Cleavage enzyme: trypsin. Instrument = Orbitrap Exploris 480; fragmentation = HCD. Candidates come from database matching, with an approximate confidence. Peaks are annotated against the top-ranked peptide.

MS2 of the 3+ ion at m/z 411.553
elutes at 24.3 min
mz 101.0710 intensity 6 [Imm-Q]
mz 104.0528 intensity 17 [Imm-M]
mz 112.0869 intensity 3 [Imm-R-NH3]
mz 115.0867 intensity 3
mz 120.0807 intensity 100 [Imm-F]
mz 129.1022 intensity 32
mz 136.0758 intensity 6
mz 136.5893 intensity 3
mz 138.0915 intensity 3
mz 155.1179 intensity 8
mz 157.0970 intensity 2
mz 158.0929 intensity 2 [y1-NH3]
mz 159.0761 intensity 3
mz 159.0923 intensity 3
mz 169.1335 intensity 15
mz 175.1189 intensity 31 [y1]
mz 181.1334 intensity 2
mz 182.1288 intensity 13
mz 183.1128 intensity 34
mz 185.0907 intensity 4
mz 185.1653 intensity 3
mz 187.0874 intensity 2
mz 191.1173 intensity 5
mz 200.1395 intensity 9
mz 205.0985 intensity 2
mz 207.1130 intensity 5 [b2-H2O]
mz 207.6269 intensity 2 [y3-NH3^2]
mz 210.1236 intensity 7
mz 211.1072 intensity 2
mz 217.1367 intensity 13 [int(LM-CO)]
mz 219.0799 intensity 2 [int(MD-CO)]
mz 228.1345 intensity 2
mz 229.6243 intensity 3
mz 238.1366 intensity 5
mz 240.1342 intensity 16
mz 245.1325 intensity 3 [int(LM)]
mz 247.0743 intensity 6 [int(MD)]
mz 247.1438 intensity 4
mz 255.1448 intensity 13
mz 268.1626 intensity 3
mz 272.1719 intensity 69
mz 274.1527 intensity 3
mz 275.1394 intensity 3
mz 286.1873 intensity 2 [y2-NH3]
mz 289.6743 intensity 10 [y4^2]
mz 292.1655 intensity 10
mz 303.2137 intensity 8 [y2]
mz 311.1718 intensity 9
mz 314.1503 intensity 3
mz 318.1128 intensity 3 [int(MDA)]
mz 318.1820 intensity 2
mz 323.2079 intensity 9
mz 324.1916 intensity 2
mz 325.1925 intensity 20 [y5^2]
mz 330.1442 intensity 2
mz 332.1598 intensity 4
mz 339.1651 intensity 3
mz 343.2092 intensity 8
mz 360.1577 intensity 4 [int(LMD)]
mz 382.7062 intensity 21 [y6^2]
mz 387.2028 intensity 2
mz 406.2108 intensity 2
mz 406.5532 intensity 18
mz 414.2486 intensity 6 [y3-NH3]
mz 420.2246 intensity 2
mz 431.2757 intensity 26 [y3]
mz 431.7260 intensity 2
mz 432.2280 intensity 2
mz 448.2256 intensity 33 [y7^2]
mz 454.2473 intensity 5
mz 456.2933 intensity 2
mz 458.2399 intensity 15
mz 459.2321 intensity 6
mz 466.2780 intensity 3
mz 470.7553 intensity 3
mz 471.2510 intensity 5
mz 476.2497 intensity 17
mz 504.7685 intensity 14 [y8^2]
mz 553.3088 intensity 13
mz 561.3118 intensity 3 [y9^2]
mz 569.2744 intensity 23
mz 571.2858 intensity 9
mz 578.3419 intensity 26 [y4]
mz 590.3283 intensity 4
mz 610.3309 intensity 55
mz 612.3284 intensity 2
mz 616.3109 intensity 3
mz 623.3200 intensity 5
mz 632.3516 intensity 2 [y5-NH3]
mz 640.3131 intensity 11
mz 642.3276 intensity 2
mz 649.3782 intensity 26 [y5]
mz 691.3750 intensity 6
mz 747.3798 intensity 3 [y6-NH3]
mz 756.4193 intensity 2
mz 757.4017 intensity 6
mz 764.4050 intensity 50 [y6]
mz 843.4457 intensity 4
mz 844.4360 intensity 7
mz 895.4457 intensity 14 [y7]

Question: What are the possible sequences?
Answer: [Gln->pyro-Glu]-QLLMDAFQKR
Confidence: very high

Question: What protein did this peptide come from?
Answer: Uncharacterized protein (AMLFYP55_00559, A0A6N2TRS3), residues 249 to 258 (not unique: other genes encoding it, 1).

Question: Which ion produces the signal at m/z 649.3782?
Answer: m/z 649.3782, ion y5, the last 5 residues (AFQKR), charge 1+.

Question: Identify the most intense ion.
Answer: Peak at m/z 120.0807, assigned Imm-F: the immonium ion of phenylalanine.